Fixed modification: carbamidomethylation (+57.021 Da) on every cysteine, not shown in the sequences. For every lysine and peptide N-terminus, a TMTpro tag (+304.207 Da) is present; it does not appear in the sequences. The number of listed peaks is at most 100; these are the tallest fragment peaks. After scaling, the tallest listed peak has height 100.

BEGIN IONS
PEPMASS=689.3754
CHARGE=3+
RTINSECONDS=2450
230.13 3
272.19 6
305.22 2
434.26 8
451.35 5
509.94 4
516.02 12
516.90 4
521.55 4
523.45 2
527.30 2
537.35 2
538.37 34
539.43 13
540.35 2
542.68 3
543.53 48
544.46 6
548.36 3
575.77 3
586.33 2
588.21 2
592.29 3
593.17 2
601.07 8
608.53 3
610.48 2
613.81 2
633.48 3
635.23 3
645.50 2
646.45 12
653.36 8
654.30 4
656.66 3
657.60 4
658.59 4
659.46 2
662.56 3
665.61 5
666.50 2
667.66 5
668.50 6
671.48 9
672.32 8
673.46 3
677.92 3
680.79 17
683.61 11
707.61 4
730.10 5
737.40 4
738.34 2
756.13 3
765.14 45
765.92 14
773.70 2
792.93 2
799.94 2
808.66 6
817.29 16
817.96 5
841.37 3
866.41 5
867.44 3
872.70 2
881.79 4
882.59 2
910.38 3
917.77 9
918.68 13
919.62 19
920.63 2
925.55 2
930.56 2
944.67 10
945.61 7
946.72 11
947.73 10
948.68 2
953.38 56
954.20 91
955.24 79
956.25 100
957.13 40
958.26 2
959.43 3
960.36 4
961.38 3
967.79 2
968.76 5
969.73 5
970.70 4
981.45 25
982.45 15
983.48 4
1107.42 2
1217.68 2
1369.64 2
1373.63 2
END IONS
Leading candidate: ESSEEDKDSK, probability 0.99
Modifications: only the fixed ones | Theoretical neutral mass: 2065.0997 Da | Precursor mass error: +2.3 ppm | Matched intensity: 27% | Bond coverage: 9 of 9 | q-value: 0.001 | Neutral mass: 2065.104 Da | Order taken from the database: none
Peak identities:
y_1	451.35
y_2	538.37
y_3	653.36
y_4++	543.53
y_5++	601.07
y_6++	665.61
y_7++	730.10
y_8+++	516.02
y_9++	817.29
b_4	737.40
b_5	866.41
b_6	981.45
b_8++	765.14
precursor-H2O+++	683.61
y_2 M+1	539.43
y_3 M+1	654.30
b_5 M+1	867.44
b_6 M+1	982.45

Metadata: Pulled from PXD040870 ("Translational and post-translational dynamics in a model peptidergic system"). Material from Rattus norvegicus was analysed. Experimental condition: strain: Sprague Dawley; material: supraoptic nucleus (neuronal cell bodies); group: treatments mixed within TMT plex: control and 48 h water deprivation; fraction: 12. The protease here was trypsin. Setup: Orbitrap Fusion Lumos, CID. Expect fragment mass errors of up to 0.5 m/z.